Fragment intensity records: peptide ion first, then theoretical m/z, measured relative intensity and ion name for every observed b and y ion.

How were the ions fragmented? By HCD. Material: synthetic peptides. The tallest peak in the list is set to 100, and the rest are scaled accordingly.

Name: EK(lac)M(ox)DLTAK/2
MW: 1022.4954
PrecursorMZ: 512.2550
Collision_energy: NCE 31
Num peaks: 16
147.113 83 y1
218.150 80 y2
319.198 97 y3
330.166 20 b2
347.676 2 y6²⁺
403.684 1 b6²⁺
432.282 37 y4
439.202 1 b7²⁺
447.734 20 y7²⁺
477.201 12 b3
547.309 69 y5
592.228 2 b4
694.344 100 y6
705.312 2 b5
806.360 2 b6
894.460 4 y7

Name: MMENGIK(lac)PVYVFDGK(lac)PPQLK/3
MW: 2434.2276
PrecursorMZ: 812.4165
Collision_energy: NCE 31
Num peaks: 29
147.113 10 y1
260.197 5 y2
291.684 3 y5²⁺
388.255 1 y3
392.131 1 b3
420.253 5 y7²⁺
438.701 5 b7²⁺
485.308 11 y4
487.228 4 b8²⁺
506.174 1 b4
551.301 2 y9²⁺
563.195 4 b5
582.361 100 y5
676.279 6 b6
682.366 1 y11²⁺
780.427 1 y13²⁺
782.477 2 y6
798.875 2 b13²⁺
839.499 9 y7
876.395 16 b7
954.525 23 y8
973.448 2 b8
1024.497 1 b17²⁺
1072.517 6 b9
1101.594 16 y9
1200.662 7 y10
1363.726 4 y11
1559.847 1 y13
1653.765 2 b14

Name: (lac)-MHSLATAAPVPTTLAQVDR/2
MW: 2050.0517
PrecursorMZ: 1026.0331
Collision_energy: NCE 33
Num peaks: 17
175.119 17 y1
341.128 32 b2
428.160 45 b3
541.244 22 b4
588.310 3 y5
612.281 39 b5
713.329 9 b6
784.366 6 b7
855.403 12 b8
1000.542 26 y9
1196.663 100 y11
1267.700 42 y12
1338.738 30 y13
1439.785 34 y14
1510.822 31 y15
1623.906 10 y16
1710.938 14 y17

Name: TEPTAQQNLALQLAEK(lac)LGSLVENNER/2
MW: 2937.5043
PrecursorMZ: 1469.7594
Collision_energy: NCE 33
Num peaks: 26
175.119 41 y1
231.098 10 b2
304.162 14 y2
418.204 11 y3
429.198 3 b4
500.235 7 b5
532.247 43 y4
628.294 7 b6
661.290 45 y5
756.352 7 b7
760.358 24 y6
870.395 5 b8
873.442 23 y7
960.474 21 y8
983.479 15 b9
1017.496 100 y9
1054.516 10 b10
1130.580 60 y10
1167.600 5 b11
1330.696 42 y11
1459.739 32 y12
1530.776 51 y13
1643.860 34 y14
1771.918 22 y15
1885.003 22 y16
1956.040 18 y17

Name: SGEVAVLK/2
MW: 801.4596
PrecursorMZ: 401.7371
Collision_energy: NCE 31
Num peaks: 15
145.061 100 b2
147.113 48 y1
260.197 57 y2
265.189 1 y5²⁺
274.103 53 b3
329.710 1 y6²⁺
359.265 19 y3
373.172 3 b4
430.302 64 y4
444.209 7 b5
529.371 82 y5
543.277 3 b6
656.361 3 b7
658.413 55 y6
715.435 43 y7

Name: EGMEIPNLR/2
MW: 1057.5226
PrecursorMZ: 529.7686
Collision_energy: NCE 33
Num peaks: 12
175.119 12 y1
187.071 9 b2
250.153 3 y4²⁺
288.203 3 y2
318.112 6 b3
402.246 2 y3
447.154 4 b4
499.299 100 y4
612.383 20 y5
741.425 22 y6
872.466 4 y7
929.487 3 y8

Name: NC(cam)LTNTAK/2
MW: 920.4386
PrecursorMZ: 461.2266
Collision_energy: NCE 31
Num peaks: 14
147.113 39 y1
218.150 18 y2
267.648 1 y5²⁺
275.081 60 b2
319.198 18 y3
324.190 2 y6²⁺
388.165 17 b3
404.205 15 y7²⁺
433.241 24 y4
489.213 2 b4
534.288 100 y5
603.255 1 b5
647.372 97 y6
807.403 14 y7

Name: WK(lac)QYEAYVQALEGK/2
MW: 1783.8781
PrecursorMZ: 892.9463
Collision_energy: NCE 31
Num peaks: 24
147.113 53 y1
204.134 42 y2
333.177 37 y3
387.203 100 b2
446.261 36 y4
489.766 4 y9²⁺
515.261 57 b3
517.298 54 y5
521.237 1 b7²⁺
570.772 2 b8²⁺
645.357 42 y6
670.320 3 b10²⁺
678.325 4 b4
744.425 36 y7
807.367 2 b5
907.488 38 y8
978.525 41 y9
1041.468 7 b7
1107.568 23 y10
1270.631 34 y11
1339.632 1 b10
1398.690 25 y12
1452.716 3 b11
1598.806 11 y13

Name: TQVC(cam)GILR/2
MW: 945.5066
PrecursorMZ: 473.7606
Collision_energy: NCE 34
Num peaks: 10
175.119 31 y1
230.114 50 b2
288.203 9 y2
309.673 4 y5²⁺
329.182 5 b3
401.287 2 y3
458.309 26 y4
618.339 64 y5
717.408 100 y6
845.466 3 y7

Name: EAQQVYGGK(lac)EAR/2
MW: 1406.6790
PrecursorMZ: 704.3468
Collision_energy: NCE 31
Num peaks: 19
175.119 28 y1
201.087 14 b2
246.156 9 y2
329.146 24 b3
345.182 2 y6²⁺
375.199 7 y3
426.714 3 y7²⁺
457.204 20 b4
476.248 1 y8²⁺
540.278 3 y9²⁺
556.273 9 b5
575.315 8 y4
632.336 15 y5
689.358 57 y6
719.336 2 b6
776.357 1 b7
852.421 100 y7
951.489 20 y8
1079.548 6 y9